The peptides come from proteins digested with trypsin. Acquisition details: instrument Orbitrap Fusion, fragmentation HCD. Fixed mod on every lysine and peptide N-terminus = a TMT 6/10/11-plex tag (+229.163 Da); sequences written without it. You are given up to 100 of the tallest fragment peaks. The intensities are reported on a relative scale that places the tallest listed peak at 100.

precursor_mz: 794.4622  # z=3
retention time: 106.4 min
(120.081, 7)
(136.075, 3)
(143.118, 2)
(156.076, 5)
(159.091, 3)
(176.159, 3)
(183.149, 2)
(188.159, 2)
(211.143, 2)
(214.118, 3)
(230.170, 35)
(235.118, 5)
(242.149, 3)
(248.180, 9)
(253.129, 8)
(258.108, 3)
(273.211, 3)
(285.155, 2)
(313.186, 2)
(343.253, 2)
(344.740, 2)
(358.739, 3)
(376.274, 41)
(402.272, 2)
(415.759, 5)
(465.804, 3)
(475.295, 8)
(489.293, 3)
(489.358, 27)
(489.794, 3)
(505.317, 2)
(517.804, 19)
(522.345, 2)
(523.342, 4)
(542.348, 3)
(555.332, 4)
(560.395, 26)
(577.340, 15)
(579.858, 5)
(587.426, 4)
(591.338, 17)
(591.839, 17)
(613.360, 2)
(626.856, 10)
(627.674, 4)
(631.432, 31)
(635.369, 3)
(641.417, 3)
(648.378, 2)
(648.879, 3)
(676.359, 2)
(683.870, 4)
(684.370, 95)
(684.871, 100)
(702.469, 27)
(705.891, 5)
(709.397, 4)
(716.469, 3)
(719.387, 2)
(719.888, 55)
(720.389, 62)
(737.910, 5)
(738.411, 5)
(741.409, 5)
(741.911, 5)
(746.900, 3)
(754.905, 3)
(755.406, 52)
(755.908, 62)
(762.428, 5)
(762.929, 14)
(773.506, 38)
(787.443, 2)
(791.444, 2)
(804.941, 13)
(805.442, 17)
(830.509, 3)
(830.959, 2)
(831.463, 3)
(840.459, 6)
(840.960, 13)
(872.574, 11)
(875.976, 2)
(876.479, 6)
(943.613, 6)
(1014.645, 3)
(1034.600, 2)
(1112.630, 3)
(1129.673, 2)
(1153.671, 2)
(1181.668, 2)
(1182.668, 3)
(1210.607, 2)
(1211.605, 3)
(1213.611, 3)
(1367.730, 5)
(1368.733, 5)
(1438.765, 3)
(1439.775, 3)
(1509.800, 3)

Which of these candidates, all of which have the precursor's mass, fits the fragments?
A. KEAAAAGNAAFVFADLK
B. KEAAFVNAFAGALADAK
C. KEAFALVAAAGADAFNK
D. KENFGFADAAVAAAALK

KENFGFADAAVAAAALK, choice D. The b and y ions that match come to 6 for A, 5 for B, 4 for C and 30 for D.

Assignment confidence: very high, 99%
Fragment annotation: {"imm F": 120.08, "internal-AAA": 214.12, "whole tag": 230.17, "internal-AAV": 242.15, "internal-ADA": 258.11, "internal-AAAA": 285.16, "internal-AAVA": 313.19, "b2^2": 358.74, "y1": 376.27, "b3^2": 415.76, "b4^2": 489.29, "y2": 489.36, "b4^2 M+1": 489.79, "b5^2": 517.80, "y3": 560.40, "b1": 587.43, "b6^2": 591.34, "b6^2 M+1": 591.84, "b7^2": 626.86, "y4": 631.43, "b8^2": 684.37, "b8^2 M+1": 684.87, "y5": 702.47, "b2": 716.47, "b9^2": 719.89, "b9^2 M+1": 720.39, "b10-NH3^2": 746.90, "b10^2": 755.41, "b10^2 M+1": 755.91, "y6": 773.51, "b11^2": 804.94, "b11^2 M+1": 805.44, "b3": 830.51, "b12^2": 840.46, "y7": 872.57, "b13^2": 875.98, "y8": 943.61, "y9": 1014.65, "b5": 1034.60, "y10": 1129.67, "a6": 1153.67, "b6": 1181.67, "b6 M+1": 1182.67, "b8": 1367.73, "b8 M+1": 1368.73, "b9": 1438.77, "b9 M+1": 1439.78, "b10": 1509.80}